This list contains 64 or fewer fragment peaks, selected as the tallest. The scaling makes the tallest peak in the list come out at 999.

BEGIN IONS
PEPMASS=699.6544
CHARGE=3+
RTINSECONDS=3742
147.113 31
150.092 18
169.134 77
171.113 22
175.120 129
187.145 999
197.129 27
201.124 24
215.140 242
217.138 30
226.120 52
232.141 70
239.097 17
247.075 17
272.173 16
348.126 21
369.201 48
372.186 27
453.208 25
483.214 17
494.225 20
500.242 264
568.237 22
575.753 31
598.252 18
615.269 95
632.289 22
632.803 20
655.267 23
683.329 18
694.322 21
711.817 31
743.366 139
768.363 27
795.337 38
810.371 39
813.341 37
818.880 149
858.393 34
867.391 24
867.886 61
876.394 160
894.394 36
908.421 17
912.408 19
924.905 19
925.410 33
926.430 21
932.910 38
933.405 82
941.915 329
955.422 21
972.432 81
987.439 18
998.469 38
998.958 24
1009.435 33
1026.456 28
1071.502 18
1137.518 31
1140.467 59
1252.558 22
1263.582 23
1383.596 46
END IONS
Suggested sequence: unknown
Observed mass: 2095.941 Da

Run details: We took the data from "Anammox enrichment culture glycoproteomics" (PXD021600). The study's record names Candidatus Kuenenia stuttgartensis and Candidatus Brocadia sapporoensis. The sample: material: enrichment culture biomass. The sample was digested using trypsin. Instrument: Q Exactive; fragmentation: HCD.